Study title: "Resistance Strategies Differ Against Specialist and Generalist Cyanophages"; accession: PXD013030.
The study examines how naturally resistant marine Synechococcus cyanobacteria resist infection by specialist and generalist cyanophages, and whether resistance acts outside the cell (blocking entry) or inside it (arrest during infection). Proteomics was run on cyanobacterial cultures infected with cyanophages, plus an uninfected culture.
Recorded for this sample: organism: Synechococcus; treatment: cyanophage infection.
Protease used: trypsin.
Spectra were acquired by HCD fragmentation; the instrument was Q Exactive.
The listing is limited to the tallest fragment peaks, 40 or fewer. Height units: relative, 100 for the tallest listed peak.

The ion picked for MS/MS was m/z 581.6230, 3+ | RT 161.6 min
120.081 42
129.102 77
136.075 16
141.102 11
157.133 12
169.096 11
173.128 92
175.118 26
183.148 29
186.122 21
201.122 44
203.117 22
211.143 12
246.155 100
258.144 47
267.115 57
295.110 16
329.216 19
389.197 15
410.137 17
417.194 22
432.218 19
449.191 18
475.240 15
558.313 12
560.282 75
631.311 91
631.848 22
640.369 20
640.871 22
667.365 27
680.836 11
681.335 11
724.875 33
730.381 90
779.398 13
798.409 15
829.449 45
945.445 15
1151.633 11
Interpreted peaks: y_1 +R at 175.118, y_2 +A at 246.155, y_4 +AD at 432.218, y_5 +Q at 560.282, y_6 +A at 631.311, y_7 +V at 730.381, y_8 +V at 829.449, y_10++ +TK[+57.0215] at 558.313, y_11++ +F at 631.848, y_12++ +A at 667.365, y_13++ +D at 724.875, y_14++ +F at 798.409, b_2 +M[+15.9949]F at 295.110, b_3 +D at 410.137, b_7-NH3++ at 449.191, a_2 at 267.115, Imm-F at 120.081
What it could be:
* M[+15.9949]FDAFTK[+57.0215]VVAQADAR: 0.75
Measured neutral mass: 1741.847 Da